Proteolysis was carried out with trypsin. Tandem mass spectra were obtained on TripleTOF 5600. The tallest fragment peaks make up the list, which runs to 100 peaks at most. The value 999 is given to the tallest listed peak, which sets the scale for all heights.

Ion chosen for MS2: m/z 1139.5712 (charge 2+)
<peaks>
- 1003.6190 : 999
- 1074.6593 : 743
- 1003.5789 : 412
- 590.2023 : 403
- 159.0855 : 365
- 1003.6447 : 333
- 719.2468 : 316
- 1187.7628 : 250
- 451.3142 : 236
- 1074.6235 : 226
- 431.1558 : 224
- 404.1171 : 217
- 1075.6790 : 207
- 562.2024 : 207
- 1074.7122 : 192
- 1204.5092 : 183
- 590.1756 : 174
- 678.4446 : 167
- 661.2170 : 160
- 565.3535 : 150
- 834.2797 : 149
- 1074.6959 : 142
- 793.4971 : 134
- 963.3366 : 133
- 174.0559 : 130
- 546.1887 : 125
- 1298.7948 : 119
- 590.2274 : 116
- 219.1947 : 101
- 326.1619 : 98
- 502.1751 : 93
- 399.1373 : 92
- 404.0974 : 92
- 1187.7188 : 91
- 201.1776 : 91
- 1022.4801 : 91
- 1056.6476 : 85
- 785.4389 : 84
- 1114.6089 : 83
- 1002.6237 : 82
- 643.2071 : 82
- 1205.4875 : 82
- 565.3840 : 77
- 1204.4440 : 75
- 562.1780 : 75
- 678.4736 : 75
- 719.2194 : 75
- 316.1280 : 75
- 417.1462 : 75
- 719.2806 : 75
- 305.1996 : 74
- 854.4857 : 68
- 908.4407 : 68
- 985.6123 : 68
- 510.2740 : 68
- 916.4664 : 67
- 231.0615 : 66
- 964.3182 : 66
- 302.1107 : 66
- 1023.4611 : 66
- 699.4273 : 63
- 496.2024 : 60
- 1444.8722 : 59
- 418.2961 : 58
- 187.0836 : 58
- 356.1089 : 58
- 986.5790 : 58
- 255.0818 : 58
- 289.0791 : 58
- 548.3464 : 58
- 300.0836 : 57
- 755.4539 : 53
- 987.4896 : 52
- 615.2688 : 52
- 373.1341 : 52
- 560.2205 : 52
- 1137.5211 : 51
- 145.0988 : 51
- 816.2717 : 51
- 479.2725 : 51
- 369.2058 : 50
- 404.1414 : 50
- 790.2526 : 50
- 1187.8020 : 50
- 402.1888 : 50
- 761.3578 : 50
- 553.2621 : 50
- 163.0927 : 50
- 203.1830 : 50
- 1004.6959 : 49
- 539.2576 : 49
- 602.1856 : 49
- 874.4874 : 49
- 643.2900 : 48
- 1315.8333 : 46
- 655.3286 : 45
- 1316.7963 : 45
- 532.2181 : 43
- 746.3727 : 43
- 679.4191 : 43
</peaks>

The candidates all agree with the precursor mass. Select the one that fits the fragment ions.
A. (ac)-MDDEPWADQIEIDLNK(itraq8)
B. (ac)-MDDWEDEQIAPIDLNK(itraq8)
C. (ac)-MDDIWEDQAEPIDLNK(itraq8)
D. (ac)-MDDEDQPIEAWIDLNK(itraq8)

B, that is, (ac)-MDDWEDEQIAPIDLNK(itraq8).

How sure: 99%
Annotated peaks:
1003.6190  y6
1074.6593  y7
590.2023  b4
719.2468  b5
451.3142  y1
431.1558  int DWE
404.1171  b3
678.4446  y3
565.3535  y2
174.0559  b1
502.1751  int EDEQ
1187.7188  y8
1056.6476  y7-18
1204.4440  b9
985.6123  y6-18
986.5790  y6-17
373.1341  int DEQ